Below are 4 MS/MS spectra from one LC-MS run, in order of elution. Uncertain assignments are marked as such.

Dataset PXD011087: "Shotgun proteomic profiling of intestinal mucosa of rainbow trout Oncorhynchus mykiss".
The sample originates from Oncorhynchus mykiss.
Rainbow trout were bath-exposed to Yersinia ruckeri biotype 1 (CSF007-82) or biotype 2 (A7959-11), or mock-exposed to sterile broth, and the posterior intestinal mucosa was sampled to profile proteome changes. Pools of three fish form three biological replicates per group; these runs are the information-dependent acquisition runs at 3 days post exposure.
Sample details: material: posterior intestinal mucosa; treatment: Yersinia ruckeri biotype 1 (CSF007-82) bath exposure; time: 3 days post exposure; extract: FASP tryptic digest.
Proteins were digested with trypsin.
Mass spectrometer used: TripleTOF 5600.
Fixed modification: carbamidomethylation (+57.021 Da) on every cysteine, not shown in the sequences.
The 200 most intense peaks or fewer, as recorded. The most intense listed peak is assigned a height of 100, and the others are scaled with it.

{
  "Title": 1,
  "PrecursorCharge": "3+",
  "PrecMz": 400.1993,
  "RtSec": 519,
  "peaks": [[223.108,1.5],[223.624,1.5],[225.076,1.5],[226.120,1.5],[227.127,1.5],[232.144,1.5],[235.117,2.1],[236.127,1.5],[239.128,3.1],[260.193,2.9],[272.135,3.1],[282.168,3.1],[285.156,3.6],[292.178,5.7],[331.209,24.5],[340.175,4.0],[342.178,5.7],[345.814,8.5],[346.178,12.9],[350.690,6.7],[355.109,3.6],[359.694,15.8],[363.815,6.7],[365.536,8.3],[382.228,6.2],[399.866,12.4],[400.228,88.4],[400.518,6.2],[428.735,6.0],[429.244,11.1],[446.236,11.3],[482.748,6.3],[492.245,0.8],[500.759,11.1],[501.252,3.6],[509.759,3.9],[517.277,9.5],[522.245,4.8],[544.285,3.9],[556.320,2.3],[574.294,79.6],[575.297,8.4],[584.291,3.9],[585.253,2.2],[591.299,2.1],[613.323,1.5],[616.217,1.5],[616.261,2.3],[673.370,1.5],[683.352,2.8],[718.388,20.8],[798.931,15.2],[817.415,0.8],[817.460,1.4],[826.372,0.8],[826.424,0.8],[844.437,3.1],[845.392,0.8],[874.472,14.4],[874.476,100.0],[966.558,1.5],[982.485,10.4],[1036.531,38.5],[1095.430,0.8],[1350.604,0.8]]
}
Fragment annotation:
223.624	y5(2+)
272.135	b2
446.236	y5
517.277	y6
585.253	b5
Best hit: DRPDTPAANGGK (low, 40%) / something unlisted (low, 60%)

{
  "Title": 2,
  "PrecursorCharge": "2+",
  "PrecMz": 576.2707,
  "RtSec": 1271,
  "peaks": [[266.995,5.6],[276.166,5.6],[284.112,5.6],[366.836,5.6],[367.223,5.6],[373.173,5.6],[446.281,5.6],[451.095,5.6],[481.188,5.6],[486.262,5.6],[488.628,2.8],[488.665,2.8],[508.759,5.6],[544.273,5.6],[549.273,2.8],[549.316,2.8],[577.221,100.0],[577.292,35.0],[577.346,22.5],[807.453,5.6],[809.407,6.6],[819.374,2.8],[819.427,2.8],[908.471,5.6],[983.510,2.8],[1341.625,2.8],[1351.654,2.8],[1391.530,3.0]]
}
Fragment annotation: no assignments
Best hit: none found

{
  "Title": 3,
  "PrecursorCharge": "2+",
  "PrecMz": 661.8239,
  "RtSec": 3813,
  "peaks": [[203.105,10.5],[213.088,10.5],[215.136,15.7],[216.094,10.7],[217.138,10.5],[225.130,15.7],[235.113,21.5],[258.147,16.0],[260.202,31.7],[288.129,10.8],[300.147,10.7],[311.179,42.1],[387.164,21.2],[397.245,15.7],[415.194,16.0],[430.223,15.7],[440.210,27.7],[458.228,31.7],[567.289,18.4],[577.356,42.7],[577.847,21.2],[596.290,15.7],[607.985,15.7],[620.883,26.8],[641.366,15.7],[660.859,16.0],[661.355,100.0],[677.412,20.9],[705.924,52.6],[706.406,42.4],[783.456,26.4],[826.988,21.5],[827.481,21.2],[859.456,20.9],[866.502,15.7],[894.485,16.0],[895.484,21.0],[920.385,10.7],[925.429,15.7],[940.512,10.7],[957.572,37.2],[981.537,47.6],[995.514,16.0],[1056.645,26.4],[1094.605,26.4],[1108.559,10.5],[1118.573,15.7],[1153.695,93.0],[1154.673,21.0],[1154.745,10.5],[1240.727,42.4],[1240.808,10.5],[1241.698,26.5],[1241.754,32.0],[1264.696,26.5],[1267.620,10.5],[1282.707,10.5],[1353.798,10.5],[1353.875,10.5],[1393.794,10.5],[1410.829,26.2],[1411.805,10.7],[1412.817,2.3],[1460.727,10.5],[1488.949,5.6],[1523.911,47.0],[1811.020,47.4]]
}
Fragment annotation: no assignments
Best hit: no confident match

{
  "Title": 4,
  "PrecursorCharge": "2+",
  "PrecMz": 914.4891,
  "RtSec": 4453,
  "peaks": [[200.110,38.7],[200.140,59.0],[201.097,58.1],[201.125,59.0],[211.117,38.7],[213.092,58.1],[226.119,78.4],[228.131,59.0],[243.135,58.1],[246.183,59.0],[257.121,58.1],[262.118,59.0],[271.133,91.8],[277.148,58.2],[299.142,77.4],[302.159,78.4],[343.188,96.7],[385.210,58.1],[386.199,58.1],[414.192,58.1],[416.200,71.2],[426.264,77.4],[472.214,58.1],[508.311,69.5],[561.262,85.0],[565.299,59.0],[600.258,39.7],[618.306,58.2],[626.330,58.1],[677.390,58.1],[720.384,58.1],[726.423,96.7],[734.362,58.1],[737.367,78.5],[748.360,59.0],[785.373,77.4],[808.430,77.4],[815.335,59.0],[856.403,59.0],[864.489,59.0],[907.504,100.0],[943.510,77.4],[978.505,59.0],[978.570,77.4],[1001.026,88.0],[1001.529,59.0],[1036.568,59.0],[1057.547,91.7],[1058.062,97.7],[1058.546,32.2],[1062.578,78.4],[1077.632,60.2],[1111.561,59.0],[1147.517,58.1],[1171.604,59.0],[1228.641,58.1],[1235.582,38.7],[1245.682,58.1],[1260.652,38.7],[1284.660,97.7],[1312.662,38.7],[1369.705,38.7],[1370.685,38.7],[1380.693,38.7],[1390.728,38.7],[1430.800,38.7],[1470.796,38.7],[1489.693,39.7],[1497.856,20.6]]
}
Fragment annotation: no assignments
Best hit: no reliable match